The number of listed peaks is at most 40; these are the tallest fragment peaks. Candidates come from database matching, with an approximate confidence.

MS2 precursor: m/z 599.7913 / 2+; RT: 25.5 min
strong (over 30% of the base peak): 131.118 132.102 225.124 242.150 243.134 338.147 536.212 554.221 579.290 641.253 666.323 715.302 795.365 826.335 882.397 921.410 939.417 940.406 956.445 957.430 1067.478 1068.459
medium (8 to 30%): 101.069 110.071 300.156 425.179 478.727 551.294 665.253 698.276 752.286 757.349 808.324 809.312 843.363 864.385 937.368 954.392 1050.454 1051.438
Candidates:
- IQAEHSESGQL (99%)
Formula: C49H79N15O20
Theoretical neutral mass: 1197.5626 Da
Cleavages seen: 8 of 10
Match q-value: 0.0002
Organism: Homo sapiens
Precursor neutral mass: 1197.568 Da
Order not fixed by the main ion series: I1-Q2, A3-E4
Annotated peaks: 110.071 [imm(H)] | 132.102 [y1] | 225.124 [b2-17] | 242.150 [b2] | 243.134 [y2-17] | 300.156 [y3-17] | 338.147 [internal AEH] | 425.179 [internal AEHS] | 551.294 [a5] | 579.290 [b5] | 666.323 [b6] | 757.349 [y7] | 795.365 [b7] | 864.385 [b8-18] | 882.397 [b8] | 921.410 [b9-18] | 939.417 [b9] | 940.406 [y9-17] | 957.430 [y9] | 1050.454 [b10-17] | 1067.478 [b10] | 1068.459 [y10-17]

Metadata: This one is from Homo sapiens. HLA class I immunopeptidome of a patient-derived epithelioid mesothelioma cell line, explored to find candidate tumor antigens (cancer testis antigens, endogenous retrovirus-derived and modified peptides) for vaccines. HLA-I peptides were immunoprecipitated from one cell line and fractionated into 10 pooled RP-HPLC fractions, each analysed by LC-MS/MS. No protease digestion was performed before the peptides were measured. Spectra were acquired on Orbitrap Fusion.